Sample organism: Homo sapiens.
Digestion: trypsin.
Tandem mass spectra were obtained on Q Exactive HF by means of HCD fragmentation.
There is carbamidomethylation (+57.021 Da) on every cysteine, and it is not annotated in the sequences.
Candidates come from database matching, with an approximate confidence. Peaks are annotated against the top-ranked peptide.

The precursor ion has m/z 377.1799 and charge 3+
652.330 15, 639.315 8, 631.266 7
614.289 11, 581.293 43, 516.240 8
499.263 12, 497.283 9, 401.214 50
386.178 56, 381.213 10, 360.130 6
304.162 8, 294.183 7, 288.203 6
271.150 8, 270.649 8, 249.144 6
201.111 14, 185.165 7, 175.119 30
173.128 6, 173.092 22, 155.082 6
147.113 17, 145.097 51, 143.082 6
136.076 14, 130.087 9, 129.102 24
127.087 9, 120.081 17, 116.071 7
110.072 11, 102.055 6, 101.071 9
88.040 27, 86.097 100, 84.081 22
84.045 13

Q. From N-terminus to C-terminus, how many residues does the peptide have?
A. It contains 9 residues.

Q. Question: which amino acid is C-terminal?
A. Arginine, R.

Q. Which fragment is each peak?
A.
y1 175.119
y2 304.162
y3 401.214
y3 2+ 201.111
y4 516.240
y5 631.266
b2 271.150
b3 386.178
b4 499.263
b5 614.289
imm(E-H2O) 84.045
imm(L/I) 86.097
imm(D) 88.040
imm(E) 102.055

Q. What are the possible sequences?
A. RNDLDDPER (99%)

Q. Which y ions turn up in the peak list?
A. y1, y2, y3, y4 and y5.